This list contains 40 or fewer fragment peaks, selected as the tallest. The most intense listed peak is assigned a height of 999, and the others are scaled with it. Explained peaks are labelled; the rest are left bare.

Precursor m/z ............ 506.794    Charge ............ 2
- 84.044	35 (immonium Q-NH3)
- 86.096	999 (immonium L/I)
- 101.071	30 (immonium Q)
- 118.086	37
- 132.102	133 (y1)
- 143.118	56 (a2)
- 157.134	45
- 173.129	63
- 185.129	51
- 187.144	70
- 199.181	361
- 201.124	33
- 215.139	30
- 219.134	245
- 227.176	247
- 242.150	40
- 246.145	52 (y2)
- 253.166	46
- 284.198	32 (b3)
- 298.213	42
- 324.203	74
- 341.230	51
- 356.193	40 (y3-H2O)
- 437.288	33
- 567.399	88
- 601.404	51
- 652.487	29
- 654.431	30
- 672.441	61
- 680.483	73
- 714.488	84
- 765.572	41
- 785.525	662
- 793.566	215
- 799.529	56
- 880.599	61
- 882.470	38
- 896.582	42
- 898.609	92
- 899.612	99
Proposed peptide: GLLQNLQNL, probability 90%
Chemical formula: C44H77N13O14
Calculated monoisotopic mass: 1011.5713 Da
Explained intensity: 30%
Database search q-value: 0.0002
Source protein: Volume-regulated anion channel subunit LRRC8A (LRRC8A, Q8IWT6)
Residues: 705-713
Neutral mass: 1011.573 Da
Residues the ladder does not order: G1-L3, Q4-Q7

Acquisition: Species of origin: Homo sapiens. Sample conditions: run type: fraction series; strain: SK-N-MC expressing HLA-A*02:01; material: cells; health: Ewing sarcoma; treatment: interferon gamma; dose: 100 IU/mL; time: 24 h; extract: HLA class I peptides (bb7.2 immunoprecipitation); fraction: 2. These peptides were analyzed without prior protease digestion. Acquired on Orbitrap Fusion with HCD.